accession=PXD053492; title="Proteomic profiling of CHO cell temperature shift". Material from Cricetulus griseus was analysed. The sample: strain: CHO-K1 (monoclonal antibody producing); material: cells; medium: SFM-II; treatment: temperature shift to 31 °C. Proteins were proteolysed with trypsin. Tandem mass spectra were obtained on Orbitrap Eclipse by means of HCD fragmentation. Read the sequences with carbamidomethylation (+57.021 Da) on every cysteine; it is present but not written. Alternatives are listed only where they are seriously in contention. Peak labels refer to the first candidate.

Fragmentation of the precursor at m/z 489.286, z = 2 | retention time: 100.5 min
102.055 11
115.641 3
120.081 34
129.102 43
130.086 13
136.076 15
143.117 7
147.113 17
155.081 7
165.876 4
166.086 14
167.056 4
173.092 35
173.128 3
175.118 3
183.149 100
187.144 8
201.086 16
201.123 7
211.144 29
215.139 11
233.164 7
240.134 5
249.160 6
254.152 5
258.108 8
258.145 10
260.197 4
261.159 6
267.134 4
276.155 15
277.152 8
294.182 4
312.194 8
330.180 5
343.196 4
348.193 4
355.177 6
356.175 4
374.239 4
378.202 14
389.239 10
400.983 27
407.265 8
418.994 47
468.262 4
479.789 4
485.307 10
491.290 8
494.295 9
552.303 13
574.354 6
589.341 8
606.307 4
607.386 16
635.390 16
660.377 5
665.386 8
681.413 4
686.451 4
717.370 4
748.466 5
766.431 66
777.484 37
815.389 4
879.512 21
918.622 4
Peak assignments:
  147.11 y1
  260.20 y2
  407.27 y3
  494.30 y4
  607.39 y5
  777.48 y7
  201.09 b2
  258.11 b3
  129.10 y1-18
  130.09 y1-17
  173.09 a2
  330.18 int. LSF-18
  348.19 int. LSF
  102.06 imm. E
  120.08 imm. F
What it could be:
- AEGILSFLK, probability 0.99
Modified residues: none; Formula: C46H76N10O13; Monoisotopic mass: 976.5593 Da; Explained intensity: 30%; Cleavages seen: 7 of 8; Precursor neutral mass: 976.557 Da